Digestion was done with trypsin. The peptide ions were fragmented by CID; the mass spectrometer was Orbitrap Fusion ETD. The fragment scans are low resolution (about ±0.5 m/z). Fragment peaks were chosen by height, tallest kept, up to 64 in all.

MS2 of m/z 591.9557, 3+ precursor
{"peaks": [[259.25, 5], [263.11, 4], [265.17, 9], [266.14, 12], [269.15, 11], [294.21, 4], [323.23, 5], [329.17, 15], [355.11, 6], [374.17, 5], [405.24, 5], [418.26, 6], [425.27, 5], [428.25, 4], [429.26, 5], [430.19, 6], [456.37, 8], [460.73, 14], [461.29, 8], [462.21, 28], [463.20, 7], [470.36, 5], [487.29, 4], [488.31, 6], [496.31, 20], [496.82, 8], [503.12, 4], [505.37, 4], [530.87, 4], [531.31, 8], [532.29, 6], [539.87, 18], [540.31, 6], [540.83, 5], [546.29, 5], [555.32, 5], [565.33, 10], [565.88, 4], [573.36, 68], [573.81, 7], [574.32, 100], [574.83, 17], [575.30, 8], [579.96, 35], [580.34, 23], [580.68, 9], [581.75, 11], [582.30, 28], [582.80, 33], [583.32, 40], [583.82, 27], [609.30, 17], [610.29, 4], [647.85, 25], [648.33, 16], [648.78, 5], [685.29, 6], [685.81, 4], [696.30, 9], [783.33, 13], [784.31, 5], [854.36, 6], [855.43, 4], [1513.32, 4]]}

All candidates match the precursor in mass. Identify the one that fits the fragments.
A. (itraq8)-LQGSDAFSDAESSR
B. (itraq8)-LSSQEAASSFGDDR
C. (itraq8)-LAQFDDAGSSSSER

Answer: B, (itraq8)-LSSQEAASSFGDDR. Count of matched b and y ions: 2 for A, 8 for B and 4 for C.

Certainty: 99%
Explained peaks:
- 405.24: y3
- 462.21: y4
- 609.30: y5
- 696.30: y6
- 783.33: y7
- 854.36: y8
- 418.26: b1
- 505.37: b2
- 460.73: b6++
- 496.31: b7++
- 539.87: b8++
- 583.32: b9++
- 685.29: b11++
- 530.87: b8-H2O++
- 647.85: b10-H2O++
- 574.32: b9-H2O++ or b3-H2O
- 610.29: y5 M+1
- 784.31: y7 M+1
- 855.43: y8 M+1